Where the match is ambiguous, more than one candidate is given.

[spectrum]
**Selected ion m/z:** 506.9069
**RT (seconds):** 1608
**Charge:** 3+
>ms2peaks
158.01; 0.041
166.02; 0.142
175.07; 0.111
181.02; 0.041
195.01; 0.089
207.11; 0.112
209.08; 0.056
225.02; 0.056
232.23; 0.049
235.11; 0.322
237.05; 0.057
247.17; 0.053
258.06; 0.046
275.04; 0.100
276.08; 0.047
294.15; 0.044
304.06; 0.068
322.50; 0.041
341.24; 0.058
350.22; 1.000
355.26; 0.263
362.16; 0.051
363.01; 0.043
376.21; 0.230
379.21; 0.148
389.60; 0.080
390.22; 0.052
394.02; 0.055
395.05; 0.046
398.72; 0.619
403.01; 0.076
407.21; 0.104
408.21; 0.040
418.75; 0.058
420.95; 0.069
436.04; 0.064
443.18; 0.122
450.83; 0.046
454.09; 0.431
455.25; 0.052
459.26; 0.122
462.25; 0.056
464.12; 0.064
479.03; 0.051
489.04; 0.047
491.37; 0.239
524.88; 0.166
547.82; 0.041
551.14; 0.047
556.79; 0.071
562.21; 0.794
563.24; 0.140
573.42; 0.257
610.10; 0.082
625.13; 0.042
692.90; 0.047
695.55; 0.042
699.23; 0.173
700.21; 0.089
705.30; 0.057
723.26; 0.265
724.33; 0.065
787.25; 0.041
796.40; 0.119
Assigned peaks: {"175.07": "y1 +R", "376.21": "y3 +NS", "491.37": "y4 +D", "562.21": "y5 +A", "699.23": "y6 +H", "350.22": "y6^2", "796.40": "y7 +P", "398.72": "y7^2", "556.79": "y11^2", "407.21": "b4", "464.12": "b5 +G", "551.14": "b6 +S", "723.26": "b8 +GD", "362.16": "b8^2", "379.21": "a4", "408.21": "b4 isotope", "563.24": "y5 isotope", "700.21": "y6 isotope", "724.33": "b8 isotope"}
Top hit: IGVHGSGDPHADNSR (confidence 99%)
Chemical formula: C61H95N23O23
Precursor mass error: +1.2 ppm
Intensity explained: 53%
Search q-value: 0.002
Precursor neutral mass: 1517.699 Da
Residues whose order the peaks leave open: I1-H4, G7-D8, N13-S14

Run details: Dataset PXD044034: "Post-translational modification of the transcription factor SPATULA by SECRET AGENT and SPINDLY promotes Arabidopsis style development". The biological source of the sample is Arabidopsis thaliana. Recorded for this sample: material: inflorescence. The peptides come from proteins digested with trypsin. Acquisition details: instrument Orbitrap Fusion, fragmentation HCD. The fragment scans are low resolution (about ±0.5 m/z).